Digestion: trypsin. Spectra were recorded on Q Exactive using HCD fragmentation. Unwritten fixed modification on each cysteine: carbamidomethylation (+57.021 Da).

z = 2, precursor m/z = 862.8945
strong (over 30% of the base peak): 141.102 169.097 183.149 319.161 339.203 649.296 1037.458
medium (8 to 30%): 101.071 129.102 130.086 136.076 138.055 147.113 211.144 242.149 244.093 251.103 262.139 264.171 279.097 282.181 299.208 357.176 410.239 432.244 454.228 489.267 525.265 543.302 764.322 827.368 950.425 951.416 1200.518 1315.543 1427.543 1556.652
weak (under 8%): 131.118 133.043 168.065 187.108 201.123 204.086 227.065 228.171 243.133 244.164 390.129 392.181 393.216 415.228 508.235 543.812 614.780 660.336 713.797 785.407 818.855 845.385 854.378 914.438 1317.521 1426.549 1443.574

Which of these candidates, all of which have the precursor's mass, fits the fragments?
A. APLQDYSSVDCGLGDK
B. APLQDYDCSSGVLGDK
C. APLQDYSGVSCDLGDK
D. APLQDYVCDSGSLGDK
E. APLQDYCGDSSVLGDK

Option A. Matched b and y ions by option: 16 for A, 12 for B, 13 for C, 12 for D and 12 for E.

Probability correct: 99%
Assignments:
101.071: Q immonium
129.102: y1-18
130.086: y1-17
133.043: C(cam) immonium
136.076: Y immonium
141.102: a2
147.113: y1
169.097: b2
183.149: int. PL-28
187.108: int. SV
211.144: int. PL
242.149: int. LQ
244.093: int. QD
251.103: int. YS
262.139: y2
264.171: b3-18
279.097: int. DY
282.181: b3
319.161: y3
339.203: int. PLQ
357.176: int. LQD
393.216: b4-17
410.239: b4
432.244: y4
454.228: int. PLQD
489.267: y5
508.235: b5-17
525.265: b5
649.296: y6
713.797: y13-17^2
764.322: y7
818.855: y15-17^2
827.368: y15^2
845.385: y8-18
854.378: precursor-17^2
950.425: y9
1037.458: y10
1200.518: y11
1315.543: y12